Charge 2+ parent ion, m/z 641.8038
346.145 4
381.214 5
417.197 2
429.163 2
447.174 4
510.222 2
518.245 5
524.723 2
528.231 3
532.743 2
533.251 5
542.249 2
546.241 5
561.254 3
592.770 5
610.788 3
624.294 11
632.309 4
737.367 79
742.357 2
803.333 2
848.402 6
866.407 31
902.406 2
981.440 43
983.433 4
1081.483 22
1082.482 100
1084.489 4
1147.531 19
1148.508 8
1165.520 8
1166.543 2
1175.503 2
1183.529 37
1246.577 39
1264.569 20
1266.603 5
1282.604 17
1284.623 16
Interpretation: VTTDEPVC(+57.02)SFK
Probability correct: 99%
Formula: C55H87N13O20S; Calculated mass: 1281.5911 Da; Mass error: +1.5 ppm; Explained intensity: 65%; Cleavages seen: 7 of 10; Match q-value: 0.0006; Observed mass: 1281.593 Da; Residues whose order the peaks leave open: P6-V7, S9-K11
Identified fragments: 381.214 is y3 | 417.197 is b4 | 447.174 is int TTDE | 518.245 is a5 | 528.231 is b5-H2O | 532.743 is y9-H2O 2+ | 546.241 is b5 | 737.367 is y6 | 742.357 is b7 | 848.402 is y7-H2O | 866.407 is y7 | 981.440 is y8 | 1082.482 is y9 | 1165.520 is y10-H2O | 1183.529 is y10 | 1282.604 is parent

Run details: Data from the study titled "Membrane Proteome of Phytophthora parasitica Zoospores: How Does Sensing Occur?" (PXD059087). The sample derives from Phytophthora nicotianae. Sample details: material: zoospore cell body membrane fraction; time: zoospore stage; medium: V8 liquid medium, then 2% water agar for 7 days, zoospores released in water; extract: membrane-enriched (Mem-PER), SDS-PAGE gel band in-gel tryptic digest. Digestion was done with trypsin. Analysis was carried out on timsTOF Pro.